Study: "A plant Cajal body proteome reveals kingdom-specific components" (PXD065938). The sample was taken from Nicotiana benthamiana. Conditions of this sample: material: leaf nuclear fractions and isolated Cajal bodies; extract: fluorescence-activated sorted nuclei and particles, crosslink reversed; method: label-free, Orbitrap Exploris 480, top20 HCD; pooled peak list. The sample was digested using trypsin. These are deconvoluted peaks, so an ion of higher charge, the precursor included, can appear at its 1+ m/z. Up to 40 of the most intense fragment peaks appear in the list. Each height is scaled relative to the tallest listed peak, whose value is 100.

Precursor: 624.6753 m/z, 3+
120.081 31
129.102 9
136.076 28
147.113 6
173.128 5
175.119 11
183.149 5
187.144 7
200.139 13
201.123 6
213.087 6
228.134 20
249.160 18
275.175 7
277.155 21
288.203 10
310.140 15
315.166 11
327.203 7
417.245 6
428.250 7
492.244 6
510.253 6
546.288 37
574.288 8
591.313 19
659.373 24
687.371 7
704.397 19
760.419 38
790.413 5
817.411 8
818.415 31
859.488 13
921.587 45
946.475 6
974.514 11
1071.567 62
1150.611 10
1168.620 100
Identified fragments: 136.076 is immonium Y, 173.128 is int IS-CO, 175.119 is y1, 200.139 is int NL-CO, 201.123 is int IS, 213.087 is int PD, 228.134 is int NL, 249.160 is a2, 277.155 is b2, 288.203 is y2, 310.140 is int PPD, 315.166 is int ISN, 417.245 is y3, 428.250 is int ISNL, 510.253 is int PPDVT, 546.288 is y4, 574.288 is b5-NH3, 591.313 is b5, 659.373 is y5, 687.371 is b6-NH3, 704.397 is b6, 760.419 is y6, 859.488 is y7, 974.514 is y8, 1071.567 is y9, 1150.611 is y10-H2O, 1168.620 is y10
First choice: IYISNLPPDVTIEELR [confident, 99%]
PTMs: none
Elemental formula: C85H138N20O27
Theoretical neutral mass: 1871.0040 Da
Precursor error: +0.0 ppm
Explained intensity: 76%
Bonds covered: 12 of 15
Observed mass: 1871.004 Da